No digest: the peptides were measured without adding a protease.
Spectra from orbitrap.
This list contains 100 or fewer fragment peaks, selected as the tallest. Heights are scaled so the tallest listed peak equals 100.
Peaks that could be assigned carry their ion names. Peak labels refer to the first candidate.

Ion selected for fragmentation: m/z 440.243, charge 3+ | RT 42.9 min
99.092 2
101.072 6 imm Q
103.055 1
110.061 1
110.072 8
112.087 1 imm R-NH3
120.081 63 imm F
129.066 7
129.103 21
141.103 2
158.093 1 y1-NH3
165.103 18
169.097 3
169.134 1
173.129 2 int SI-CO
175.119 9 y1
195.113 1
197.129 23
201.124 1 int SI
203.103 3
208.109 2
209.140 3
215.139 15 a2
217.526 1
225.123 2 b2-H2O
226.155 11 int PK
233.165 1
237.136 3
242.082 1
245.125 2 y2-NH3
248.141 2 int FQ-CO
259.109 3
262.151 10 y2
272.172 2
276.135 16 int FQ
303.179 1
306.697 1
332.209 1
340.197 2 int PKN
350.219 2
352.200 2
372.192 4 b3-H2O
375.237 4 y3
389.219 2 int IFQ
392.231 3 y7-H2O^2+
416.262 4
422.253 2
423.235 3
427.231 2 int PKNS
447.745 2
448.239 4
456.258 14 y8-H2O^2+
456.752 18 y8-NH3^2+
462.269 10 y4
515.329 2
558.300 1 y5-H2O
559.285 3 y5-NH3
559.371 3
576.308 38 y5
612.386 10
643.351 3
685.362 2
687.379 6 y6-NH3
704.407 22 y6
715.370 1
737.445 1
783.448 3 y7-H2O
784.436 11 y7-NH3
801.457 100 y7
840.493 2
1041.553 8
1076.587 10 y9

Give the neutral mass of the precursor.
1317.707 Da, the result of (m/z minus 1.00728) times 3.

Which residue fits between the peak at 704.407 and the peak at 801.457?
Gap: 97.050 | Match: proline (P) | Residue mass: 97.053

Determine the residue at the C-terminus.
Arginine (R).

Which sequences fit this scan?
EIFQPKNSISR, 0.99

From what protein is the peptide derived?
Katanin p80 WD40 repeat-containing subunit B1 (KATNB1, Q9BVA0), residues 384 to 394.

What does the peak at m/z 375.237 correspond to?
m/z 375.237 = y3; the last 3 residues (ISR), charge 1+.

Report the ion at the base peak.
The signal at m/z 801.457 is annotated y7: the last 7 residues (PKNSISR), charge 1+.

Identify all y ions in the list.
y1, y2, y3, y4, y5, y6, y7 and y9.